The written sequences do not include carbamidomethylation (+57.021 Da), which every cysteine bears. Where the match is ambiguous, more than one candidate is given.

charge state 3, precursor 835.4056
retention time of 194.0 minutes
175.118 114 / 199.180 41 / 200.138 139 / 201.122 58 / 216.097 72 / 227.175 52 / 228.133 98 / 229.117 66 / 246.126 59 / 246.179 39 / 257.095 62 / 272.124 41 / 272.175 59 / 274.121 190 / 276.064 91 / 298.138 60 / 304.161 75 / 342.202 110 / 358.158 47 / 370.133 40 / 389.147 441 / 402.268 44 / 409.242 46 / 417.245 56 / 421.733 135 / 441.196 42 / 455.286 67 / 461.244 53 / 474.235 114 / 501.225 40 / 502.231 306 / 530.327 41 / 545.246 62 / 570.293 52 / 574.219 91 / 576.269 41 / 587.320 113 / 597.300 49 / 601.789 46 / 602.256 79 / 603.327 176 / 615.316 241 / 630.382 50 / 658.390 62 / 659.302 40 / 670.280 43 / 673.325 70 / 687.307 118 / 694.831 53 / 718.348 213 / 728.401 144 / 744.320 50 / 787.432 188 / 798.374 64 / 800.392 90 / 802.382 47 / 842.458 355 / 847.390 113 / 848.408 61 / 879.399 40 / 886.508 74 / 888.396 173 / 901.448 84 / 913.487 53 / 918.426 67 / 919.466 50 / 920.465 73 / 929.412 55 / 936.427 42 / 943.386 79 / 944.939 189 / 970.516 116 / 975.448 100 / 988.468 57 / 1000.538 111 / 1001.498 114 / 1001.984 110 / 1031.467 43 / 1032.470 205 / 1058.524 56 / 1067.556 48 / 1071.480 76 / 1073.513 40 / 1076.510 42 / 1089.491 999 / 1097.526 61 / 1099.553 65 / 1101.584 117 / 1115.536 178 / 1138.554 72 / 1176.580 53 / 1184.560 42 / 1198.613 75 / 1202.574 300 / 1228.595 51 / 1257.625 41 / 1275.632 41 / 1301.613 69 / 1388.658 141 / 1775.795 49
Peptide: NLTYFAHLDTVEEGAPDLDVGVK as its M+1 isotope - 85%
PTMs: none; Monoisotopic mass: 2502.2278 Da; Matched intensity: 15%; Residues the ladder does not order: N1-L2, T3-T10, P16-D17, L18-D19, V20-G21, V22-K23
Assigned peaks:
y2 +VK	246.179
y4 +VG	402.268
y6 +LD	630.382
y8 +PD	842.458
y8²⁺	421.733
y9 +A	913.487
y10 +G	970.516
y11 +E	1099.553
y12 +E	1228.595
y21²⁺	1138.554
b2 +NL	228.133
b10	1176.580
b11 +V	1275.632
b4-H2O	474.235
b11-H2O	1257.625
a2	200.138

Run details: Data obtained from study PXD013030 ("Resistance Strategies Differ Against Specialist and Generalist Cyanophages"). Experimental condition: organism: Synechococcus; treatment: cyanophage infection. Digestion: trypsin. Acquisition details: instrument Q Exactive, fragmentation HCD.